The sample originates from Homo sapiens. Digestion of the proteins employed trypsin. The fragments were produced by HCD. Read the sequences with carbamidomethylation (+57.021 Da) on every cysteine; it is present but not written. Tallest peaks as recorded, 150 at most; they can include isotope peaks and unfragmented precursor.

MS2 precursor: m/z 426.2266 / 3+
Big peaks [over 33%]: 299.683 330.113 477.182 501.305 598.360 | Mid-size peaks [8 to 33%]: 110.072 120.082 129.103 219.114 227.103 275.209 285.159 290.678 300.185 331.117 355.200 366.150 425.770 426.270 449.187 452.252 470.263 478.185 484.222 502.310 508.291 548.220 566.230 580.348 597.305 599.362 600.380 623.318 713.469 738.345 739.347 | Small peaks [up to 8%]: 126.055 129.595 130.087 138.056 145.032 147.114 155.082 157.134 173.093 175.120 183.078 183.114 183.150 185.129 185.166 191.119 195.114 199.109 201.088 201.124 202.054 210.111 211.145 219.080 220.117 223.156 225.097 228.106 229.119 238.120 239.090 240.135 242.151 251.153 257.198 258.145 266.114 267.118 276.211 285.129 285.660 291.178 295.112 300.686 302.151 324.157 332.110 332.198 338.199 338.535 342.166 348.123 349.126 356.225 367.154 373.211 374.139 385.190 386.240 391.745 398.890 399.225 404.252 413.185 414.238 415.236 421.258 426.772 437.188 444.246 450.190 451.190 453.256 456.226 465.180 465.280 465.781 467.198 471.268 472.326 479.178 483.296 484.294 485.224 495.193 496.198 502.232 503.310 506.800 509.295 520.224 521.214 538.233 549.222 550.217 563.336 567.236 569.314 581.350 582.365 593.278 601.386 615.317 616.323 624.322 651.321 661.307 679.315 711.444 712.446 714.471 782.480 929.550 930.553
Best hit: EAM(ox)FALPPEKK (near certain)
PTMs: oxidation on M3
Matched intensity: 70%
Backbone bonds with an ion: 9 of 10
Species: Homo sapiens
Precursor neutral mass: 1275.658 Da
Order not shown by the fragments: E1-A2
Assignments:
147.114 y1
275.209 y2
404.252 y3
501.305 y4
598.360 y5
299.683 y5++
711.444 y6
356.225 y6++
782.480 y7
391.745 y7++
929.550 y8
465.280 y8++
201.088 b2
348.123 b3
495.193 b4
566.230 b5
679.315 b6
129.103 y1-H2O
130.087 y1-NH3
257.198 y2-H2O
129.595 y2-NH3++
386.240 y3-H2O
483.296 y4-H2O
242.151 y4-H2O++
580.348 y5-H2O
290.678 y5-H2O++
183.078 b2-H2O
330.113 b3-H2O
477.182 b4-H2O
502.232 b5-CH4SO
548.220 b5-H2O
615.317 b6-CH4SO
661.307 b6-H2O
173.093 a2
467.198 a4
538.233 a5
651.321 a6
157.134 internal AL-CO
183.150 internal LP-CO
185.129 internal AL
191.119 internal FA-CO
195.114 internal PP
199.109 internal PE-CO
211.145 internal LP
219.080 internal AM(ox)
219.114 internal FA
227.103 internal PE
240.135 internal EK-H2O
258.145 internal EK
267.118 internal M(ox)F-CO
295.112 internal M(ox)F
324.157 internal PPE
332.198 internal FAL
355.200 internal PEK
366.150 internal AM(ox)F
437.188 internal AM(ox)FA
452.252 internal PPEK
120.082 immonium F
220.117 internal FA 13C
228.106 internal PE 13C
276.211 y2 13C
291.178 y5-H2O++ 13C
300.185 y5++ 13C
300.686 y5++ 13C2
331.117 b3-H2O 13C
349.126 b3 13C
367.154 internal AM(ox)F 13C
453.256 internal PPEK 13C
465.781 y8++ 13C
478.185 b4-H2O 13C
496.198 b4 13C
502.310 y4 13C
503.310 y4 13C2
549.222 b5-H2O 13C
567.236 b5 13C
581.350 y5-H2O 13C
599.362 y5 13C
616.323 b6-CH4SO 13C
712.446 y6 13C
930.553 y8 13C